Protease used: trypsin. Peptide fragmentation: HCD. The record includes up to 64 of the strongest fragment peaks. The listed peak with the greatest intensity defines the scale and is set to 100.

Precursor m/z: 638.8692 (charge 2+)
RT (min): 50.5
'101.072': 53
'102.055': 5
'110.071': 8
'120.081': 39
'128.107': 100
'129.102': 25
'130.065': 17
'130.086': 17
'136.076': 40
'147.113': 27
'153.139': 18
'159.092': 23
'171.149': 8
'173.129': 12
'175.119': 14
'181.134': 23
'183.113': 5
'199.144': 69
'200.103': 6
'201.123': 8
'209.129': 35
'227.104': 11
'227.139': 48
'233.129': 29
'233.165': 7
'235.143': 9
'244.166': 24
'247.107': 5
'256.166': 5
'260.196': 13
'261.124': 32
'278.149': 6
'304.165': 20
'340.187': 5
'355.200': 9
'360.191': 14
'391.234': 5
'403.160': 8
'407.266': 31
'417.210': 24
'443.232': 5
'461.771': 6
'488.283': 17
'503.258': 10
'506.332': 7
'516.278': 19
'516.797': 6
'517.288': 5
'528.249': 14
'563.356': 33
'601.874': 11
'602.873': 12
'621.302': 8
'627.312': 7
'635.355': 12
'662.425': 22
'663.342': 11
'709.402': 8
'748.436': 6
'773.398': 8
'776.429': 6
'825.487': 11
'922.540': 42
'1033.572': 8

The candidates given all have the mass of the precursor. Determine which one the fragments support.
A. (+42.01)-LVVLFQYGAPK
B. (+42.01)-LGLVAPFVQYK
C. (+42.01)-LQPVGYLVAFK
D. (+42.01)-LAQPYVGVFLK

Final answer: D, (+42.01)-LAQPYVGVFLK.

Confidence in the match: 0.99
Peak annotations: 101.072 imm(Q); 120.081 imm(F); 128.107 a1; 129.102 y1-H2O; 130.086 y1-NH3; 136.076 imm(Y); 147.113 y1; 199.144 a2; 200.103 internal AQ; 209.129 b2-H2O; 227.139 b2; 233.129 internal PY-CO; 256.166 internal VGV; 260.196 y2; 261.124 internal PY; 304.165 internal GVF; 355.200 b3; 360.191 internal PYV; 407.266 y3; 461.771 y8^2; 506.332 y4; 517.288 y9-NH3^2; 563.356 y5; 662.425 y6; 825.487 y7; 922.540 y8; 1033.572 y9-NH3